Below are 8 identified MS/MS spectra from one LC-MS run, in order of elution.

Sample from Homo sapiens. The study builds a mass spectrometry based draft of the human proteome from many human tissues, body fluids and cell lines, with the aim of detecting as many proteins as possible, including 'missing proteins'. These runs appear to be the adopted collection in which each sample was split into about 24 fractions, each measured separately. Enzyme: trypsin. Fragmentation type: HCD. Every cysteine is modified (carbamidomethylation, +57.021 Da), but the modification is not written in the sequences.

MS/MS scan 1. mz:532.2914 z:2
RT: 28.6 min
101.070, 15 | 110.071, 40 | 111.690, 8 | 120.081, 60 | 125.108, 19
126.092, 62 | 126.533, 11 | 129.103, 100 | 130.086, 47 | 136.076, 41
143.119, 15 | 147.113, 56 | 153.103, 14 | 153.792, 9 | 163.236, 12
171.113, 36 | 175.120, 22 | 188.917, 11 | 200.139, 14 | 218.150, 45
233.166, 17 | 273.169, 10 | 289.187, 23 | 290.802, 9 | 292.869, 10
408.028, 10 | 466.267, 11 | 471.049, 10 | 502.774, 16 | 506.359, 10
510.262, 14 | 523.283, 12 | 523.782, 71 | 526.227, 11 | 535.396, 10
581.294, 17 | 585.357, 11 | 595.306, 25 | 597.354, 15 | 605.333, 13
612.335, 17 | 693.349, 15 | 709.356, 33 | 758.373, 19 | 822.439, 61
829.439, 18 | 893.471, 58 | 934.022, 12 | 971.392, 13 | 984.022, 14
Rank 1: [Acetyl]-KALQEYAAK
Posterior probability: 99%
Mods: acetylation on the N-terminus
Molecular formula: C48H78N12O15
Error: -2.5 ppm
Explained intensity: 59%
Backbone bonds with an ion: 8 of 8
Fragment matches: 147.11 = y1; 218.15 = y2; 289.19 = y3; 581.29 = y5; 709.36 = y6; 822.44 = y7; 893.47 = y8; 171.11 = b1; 612.34 = b5; 129.10 = y1-H2O; 130.09 = y1-NH3; 200.14 = y2-H2O; 466.27 = b4-NH3; 595.31 = b5-NH3; 758.37 = b6-NH3; 143.12 = a1; 523.28 = prec-H2O²⁺; 523.78 = prec-NH3²⁺; 101.07 = imm Q; 136.08 = imm Y

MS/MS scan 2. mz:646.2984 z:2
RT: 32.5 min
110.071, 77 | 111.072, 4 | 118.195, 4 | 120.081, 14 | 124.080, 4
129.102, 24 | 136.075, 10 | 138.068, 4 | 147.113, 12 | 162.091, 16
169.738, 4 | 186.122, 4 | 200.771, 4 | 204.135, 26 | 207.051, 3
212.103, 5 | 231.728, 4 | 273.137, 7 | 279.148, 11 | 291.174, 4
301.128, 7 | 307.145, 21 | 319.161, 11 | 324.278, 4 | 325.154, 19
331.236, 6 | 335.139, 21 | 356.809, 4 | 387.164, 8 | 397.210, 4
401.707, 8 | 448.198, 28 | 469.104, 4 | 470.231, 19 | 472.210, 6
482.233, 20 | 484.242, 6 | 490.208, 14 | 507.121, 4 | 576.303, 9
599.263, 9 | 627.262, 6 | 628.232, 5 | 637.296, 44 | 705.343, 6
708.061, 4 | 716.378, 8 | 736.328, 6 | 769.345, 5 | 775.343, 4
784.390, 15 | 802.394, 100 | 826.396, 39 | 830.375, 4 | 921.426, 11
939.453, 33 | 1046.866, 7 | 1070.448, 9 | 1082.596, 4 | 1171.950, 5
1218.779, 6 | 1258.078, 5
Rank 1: [Acetyl]-FYHPEKEDGK
Posterior probability: 99%
Mods: acetylation on the N-terminus
Molecular formula: C59H82N14O19
Error: -4.5 ppm
Explained intensity: 72%
Backbone bonds with an ion: 8 of 9
Fragment matches: 147.11 = y1; 204.14 = y2; 319.16 = y3; 448.20 = y4; 576.30 = y5; 705.34 = y6; 802.39 = y7; 401.71 = y7²⁺; 939.45 = y8; 470.23 = y8²⁺; 490.21 = b3; 129.10 = y1-H2O; 186.12 = y2-H2O; 784.39 = y7-H2O; 335.14 = b2-H2O; 826.40 = b6-H2O; 1070.45 = b8-H2O; 162.09 = a1; 325.15 = a2; 637.30 = prec-H2O²⁺; 273.14 = int(YH-CO); 301.13 = int(YH); 484.24 = int(PEKE); 110.07 = imm H; 120.08 = imm F; 136.08 = imm Y

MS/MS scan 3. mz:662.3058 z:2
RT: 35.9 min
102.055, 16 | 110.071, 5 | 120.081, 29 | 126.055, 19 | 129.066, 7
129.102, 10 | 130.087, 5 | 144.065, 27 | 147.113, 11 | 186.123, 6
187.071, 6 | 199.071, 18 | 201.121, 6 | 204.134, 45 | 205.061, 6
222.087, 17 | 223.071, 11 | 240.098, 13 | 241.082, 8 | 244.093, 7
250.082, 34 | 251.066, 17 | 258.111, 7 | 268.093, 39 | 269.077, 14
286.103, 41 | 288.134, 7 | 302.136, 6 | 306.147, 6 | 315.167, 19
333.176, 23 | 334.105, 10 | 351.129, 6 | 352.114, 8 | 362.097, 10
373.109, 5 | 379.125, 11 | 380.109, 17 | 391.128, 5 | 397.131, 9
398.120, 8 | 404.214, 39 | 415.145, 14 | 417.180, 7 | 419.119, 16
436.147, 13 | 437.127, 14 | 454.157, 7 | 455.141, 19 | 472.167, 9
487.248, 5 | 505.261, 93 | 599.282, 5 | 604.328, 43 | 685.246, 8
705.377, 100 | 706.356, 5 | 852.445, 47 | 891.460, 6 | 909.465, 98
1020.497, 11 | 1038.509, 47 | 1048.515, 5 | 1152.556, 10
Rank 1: [Acetyl]-ENEGFTVTAEGK
Posterior probability: 99%
Mods: acetylation on the N-terminus
Molecular formula: C56H86N14O23
Error: -1.5 ppm
Explained intensity: 75%
Backbone bonds with an ion: 11 of 11
Fragment matches: 147.11 = y1; 204.13 = y2; 333.18 = y3; 404.21 = y4; 505.26 = y5; 604.33 = y6; 705.38 = y7; 852.45 = y8; 909.47 = y9; 1038.51 = y10; 1152.56 = y11; 286.10 = b2; 415.15 = b3; 472.17 = b4; 129.10 = y1-H2O; 130.09 = y1-NH3; 186.12 = y2-H2O; 315.17 = y3-H2O; 487.25 = y5-H2O; 891.46 = y9-H2O; 1020.50 = y10-H2O; 268.09 = b2-H2O; 269.08 = b2-NH3; 397.13 = b3-H2O; 398.12 = b3-NH3; 454.16 = b4-H2O; 455.14 = b4-NH3; 144.07 = a1; 258.11 = a2; 187.07 = int(EG); 201.12 = int(TV); 244.09 = int(NE); 288.13 = int(GFT-H2O); 302.14 = int(TAE); 306.15 = int(GFT); 102.06 = imm E; 120.08 = imm F

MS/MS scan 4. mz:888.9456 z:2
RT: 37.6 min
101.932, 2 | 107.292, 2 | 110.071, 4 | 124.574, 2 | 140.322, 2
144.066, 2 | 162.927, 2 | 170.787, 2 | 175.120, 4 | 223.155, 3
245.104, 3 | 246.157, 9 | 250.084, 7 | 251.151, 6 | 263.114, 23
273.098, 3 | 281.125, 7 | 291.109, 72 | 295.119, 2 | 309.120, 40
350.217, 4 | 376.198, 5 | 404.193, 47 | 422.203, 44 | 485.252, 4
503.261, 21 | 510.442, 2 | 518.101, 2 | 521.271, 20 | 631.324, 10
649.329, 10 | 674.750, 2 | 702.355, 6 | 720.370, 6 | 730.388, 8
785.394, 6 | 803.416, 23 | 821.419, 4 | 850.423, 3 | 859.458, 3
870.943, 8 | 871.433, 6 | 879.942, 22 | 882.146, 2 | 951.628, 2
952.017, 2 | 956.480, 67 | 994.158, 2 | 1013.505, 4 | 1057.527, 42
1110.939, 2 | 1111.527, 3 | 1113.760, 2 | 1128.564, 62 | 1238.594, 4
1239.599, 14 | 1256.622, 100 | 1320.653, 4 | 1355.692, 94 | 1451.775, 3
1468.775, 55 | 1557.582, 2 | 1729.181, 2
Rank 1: [Acetyl]-EHLVQATPENLQEAR
Posterior probability: 99%
Mods: acetylation on the N-terminus
Molecular formula: C75H121N23O27
Error: -2.0 ppm
Explained intensity: 87%
Backbone bonds with an ion: 11 of 14
Fragment matches: 175.12 = y1; 246.16 = y2; 503.26 = y4; 730.39 = y6; 956.48 = y8; 1057.53 = y9; 1128.56 = y10; 1256.62 = y11; 1355.69 = y12; 1468.78 = y13; 803.42 = y14²⁺; 309.12 = b2; 422.20 = b3; 521.27 = b4; 649.33 = b5; 720.37 = b6; 821.42 = b7; 485.25 = y4-H2O; 1239.60 = y11-NH3; 291.11 = b2-H2O; 404.19 = b3-H2O; 631.32 = b5-H2O; 702.36 = b6-H2O; 144.07 = a1; 281.13 = a2; 879.94 = prec-H2O²⁺; 223.16 = int(HL-CO); 251.15 = int(HL); 350.22 = int(HLV); 110.07 = imm H

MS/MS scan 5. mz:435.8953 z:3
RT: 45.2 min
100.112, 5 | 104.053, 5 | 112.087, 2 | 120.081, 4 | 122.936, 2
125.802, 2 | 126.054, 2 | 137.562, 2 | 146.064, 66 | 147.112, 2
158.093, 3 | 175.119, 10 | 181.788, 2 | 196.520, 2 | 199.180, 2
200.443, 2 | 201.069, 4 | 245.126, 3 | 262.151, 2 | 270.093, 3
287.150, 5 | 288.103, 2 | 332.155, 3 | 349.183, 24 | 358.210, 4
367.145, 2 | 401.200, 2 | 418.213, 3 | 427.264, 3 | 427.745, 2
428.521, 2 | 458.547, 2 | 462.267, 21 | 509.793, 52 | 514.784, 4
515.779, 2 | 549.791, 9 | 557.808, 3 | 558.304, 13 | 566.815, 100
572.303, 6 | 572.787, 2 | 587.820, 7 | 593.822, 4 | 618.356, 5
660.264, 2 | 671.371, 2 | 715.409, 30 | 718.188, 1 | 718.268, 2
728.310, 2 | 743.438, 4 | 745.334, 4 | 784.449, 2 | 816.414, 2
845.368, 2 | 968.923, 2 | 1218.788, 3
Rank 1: [Acetyl]-MNFRPGVLSSR
Posterior probability: 99%
Mods: acetylation on the N-terminus
Molecular formula: C56H92N18O16S
Error: -1.4 ppm
Explained intensity: 77%
Backbone bonds with an ion: 8 of 10
Fragment matches: 175.12 = y1; 262.15 = y2; 349.18 = y3; 462.27 = y4; 618.36 = y6; 715.41 = y7; 358.21 = y7²⁺; 509.79 = y9²⁺; 566.82 = y10²⁺; 288.10 = b2; 158.09 = y1-NH3; 245.13 = y2-NH3; 332.16 = y3-NH3; 427.75 = y8-NH3²⁺; 557.81 = y10-H2O²⁺; 558.30 = y10-NH3²⁺; 270.09 = b2-H2O; 146.06 = a1; 104.05 = imm M; 112.09 = imm R-NH3; 120.08 = imm F

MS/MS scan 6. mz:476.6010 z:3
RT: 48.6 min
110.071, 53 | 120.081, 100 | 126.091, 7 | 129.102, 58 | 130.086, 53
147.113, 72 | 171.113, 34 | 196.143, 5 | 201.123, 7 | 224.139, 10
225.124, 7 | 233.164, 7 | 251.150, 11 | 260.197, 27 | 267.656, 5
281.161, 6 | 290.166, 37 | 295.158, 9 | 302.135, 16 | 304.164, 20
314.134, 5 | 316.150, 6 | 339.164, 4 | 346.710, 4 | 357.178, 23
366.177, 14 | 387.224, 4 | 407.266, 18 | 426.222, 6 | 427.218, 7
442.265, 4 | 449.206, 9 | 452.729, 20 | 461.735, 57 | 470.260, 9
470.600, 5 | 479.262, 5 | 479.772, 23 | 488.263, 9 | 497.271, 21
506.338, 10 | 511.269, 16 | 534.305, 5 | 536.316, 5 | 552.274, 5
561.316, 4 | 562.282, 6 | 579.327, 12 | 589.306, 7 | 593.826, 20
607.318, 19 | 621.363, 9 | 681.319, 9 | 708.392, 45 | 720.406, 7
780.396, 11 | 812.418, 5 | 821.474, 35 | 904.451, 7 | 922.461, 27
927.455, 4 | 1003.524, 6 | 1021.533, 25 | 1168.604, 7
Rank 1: [Acetyl]-AKDLHLSDVFLK
Posterior probability: 99%
Mods: acetylation on the N-terminus
Molecular formula: C66H106N16O19
Error: -0.6 ppm
Explained intensity: 81%
Backbone bonds with an ion: 10 of 11
Fragment matches: 147.11 = y1; 260.20 = y2; 407.27 = y3; 506.34 = y4; 621.36 = y5; 708.39 = y6; 821.47 = y7; 479.77 = y8²⁺; 536.32 = y9²⁺; 593.83 = y10²⁺; 357.18 = b3; 470.26 = b4; 607.32 = b5; 304.16 = b5²⁺; 720.41 = b6; 922.46 = b8; 461.74 = b8²⁺; 1021.53 = b9; 511.27 = b9²⁺; 1168.60 = b10; 129.10 = y1-H2O; 130.09 = y1-NH3; 224.14 = b2-H2O; 225.12 = b2-NH3; 339.16 = b3-H2O; 589.31 = b5-H2O; 295.16 = b5-H2O²⁺; 904.45 = b8-H2O; 452.73 = b8-H2O²⁺; 1003.52 = b9-H2O; 442.27 = a4; 579.33 = a5; 470.60 = prec-H2O³⁺; 201.12 = int(LS); 251.15 = int(LH); 302.14 = int(SDV); 316.15 = int(LSD); 366.18 = int(DLH); 449.21 = int(SDVF); 479.26 = int(DLHL); 110.07 = imm H; 120.08 = imm F

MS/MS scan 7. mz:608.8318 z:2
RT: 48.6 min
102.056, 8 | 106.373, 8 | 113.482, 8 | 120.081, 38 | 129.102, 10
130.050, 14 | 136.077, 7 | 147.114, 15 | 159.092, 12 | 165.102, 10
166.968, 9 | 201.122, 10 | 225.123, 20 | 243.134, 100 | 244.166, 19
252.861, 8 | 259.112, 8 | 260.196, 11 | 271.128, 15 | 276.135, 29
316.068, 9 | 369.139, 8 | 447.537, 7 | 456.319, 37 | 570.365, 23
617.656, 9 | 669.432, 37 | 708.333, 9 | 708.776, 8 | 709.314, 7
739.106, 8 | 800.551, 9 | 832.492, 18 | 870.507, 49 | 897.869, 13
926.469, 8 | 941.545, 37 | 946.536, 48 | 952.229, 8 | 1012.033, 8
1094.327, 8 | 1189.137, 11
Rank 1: [Acetyl]-DINYVNPVIK
Posterior probability: 99%
Mods: acetylation on the N-terminus
Molecular formula: C56H89N13O17
Error: -0.7 ppm
Explained intensity: 45%
Backbone bonds with an ion: 7 of 9
Fragment matches: 147.11 = y1; 260.20 = y2; 456.32 = y4; 570.37 = y5; 669.43 = y6; 832.49 = y7; 946.54 = y8; 271.13 = b2; 129.10 = y1-H2O; 130.05 = a1; 243.13 = a2; 136.08 = imm Y

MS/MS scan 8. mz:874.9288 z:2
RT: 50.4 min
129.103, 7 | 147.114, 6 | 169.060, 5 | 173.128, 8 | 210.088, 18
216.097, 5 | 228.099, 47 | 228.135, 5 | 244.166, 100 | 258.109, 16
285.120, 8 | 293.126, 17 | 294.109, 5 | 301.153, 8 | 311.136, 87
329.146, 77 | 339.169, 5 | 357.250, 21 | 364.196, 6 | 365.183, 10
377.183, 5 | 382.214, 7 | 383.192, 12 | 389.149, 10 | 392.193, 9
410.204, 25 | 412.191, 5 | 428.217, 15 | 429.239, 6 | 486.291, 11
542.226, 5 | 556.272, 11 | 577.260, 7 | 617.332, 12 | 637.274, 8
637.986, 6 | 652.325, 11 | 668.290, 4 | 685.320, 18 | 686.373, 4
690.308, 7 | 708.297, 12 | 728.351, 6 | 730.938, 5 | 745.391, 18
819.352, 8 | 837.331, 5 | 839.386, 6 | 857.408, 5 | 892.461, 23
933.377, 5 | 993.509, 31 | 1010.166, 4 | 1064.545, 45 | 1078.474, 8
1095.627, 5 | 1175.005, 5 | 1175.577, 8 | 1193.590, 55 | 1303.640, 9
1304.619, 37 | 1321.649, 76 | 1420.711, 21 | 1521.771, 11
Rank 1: [Acetyl]-ANTVQEATFQMELPK
Posterior probability: 99%
Mods: acetylation on the N-terminus
Molecular formula: C76H121N19O26S
Error: -1.2 ppm
Explained intensity: 81%
Backbone bonds with an ion: 13 of 14
Fragment matches: 147.11 = y1; 244.17 = y2; 357.25 = y3; 486.29 = y4; 617.33 = y5; 745.39 = y6; 892.46 = y7; 993.51 = y8; 1064.55 = y9; 1193.59 = y10; 1321.65 = y11; 1420.71 = y12; 1521.77 = y13; 228.10 = b2; 329.15 = b3; 428.22 = b4; 556.27 = b5; 685.32 = b6; 857.41 = b8; 129.10 = y1-H2O; 1175.58 = y10-H2O; 1303.64 = y11-H2O; 1304.62 = y11-NH3; 652.33 = y11-H2O²⁺; 210.09 = b2-H2O; 311.14 = b3-H2O; 410.20 = b4-H2O; 668.29 = b6-NH3; 839.39 = b8-H2O; 301.15 = a3; 216.10 = int(NT); 228.14 = int(VQ); 258.11 = int(QE); 377.18 = int(TFQ); 389.15 = int(QME)